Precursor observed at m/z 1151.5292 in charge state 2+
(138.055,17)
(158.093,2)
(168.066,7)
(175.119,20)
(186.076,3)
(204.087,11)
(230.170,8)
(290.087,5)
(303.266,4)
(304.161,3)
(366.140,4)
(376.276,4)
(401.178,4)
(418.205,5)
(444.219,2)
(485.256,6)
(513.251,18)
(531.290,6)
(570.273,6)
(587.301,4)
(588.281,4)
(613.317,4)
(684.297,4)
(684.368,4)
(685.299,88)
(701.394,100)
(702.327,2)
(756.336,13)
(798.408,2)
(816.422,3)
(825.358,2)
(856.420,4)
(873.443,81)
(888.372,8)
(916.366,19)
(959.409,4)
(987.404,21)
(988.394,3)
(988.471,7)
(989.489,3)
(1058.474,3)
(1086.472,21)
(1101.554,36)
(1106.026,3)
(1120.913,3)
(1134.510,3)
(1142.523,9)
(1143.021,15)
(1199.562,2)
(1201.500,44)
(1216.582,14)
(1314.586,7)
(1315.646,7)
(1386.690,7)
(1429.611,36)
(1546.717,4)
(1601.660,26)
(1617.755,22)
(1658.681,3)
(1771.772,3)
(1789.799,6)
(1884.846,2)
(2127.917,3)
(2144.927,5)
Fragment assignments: [(175.119, "y1 +R"), (304.161, "y2 +E"), (418.205, "y3 +N"), (531.290, "y4 +L"), (701.394, "y6 +GI"), (816.422, "y7 +D"), (873.443, "y8 +G"), (988.471, "y9 +D"), (1101.554, "y10 +I"), (1216.582, "y11 +D"), (1315.646, "y12 +V"), (1386.690, "y13 +A"), (1546.717, "y14 +C(cam)"), (1617.755, "y15 +A"), (1789.799, "y17 +GD"), (513.251, "b3 +(tmt)-N(-nh3)GE"), (570.273, "b4 +G"), (685.299, "b5 +D"), (756.336, "b6 +A"), (916.366, "b7 +C(cam)"), (987.404, "b8 +A"), (1086.472, "b9 +V"), (1201.500, "b10 +D"), (1314.586, "b11 +I"), (1429.611, "b12 +D"), (1601.660, "b14 +GD"), (1658.681, "b15 +G"), (1771.772, "b16 +I"), (1884.846, "b17 +L"), (2127.917, "b19 +NE"), (158.093, "y1-NH3"), (401.178, "y3-NH3"), (684.368, "y6-NH3"), (798.408, "y7-H2O"), (856.420, "y8-NH3"), (1199.562, "y11-NH3"), (485.256, "a3"), (888.372, "a7"), (959.409, "a8"), (1058.474, "a9"), (1142.523, "parent-H2O^2+"), (1143.021, "parent-NH3^2+"), (230.170, "whole tag")]
Candidates: {"(tmt)-N(-nh3)GEGDAC(cam)AVDIDGDGILNER": 0.70}

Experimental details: Sample origin: Mus musculus. Conditions of this sample: strain: NOD; fraction: HiRIEF fraction 01. For digestion, trypsin was used. Instrument and fragmentation method: Q Exactive HF, HCD.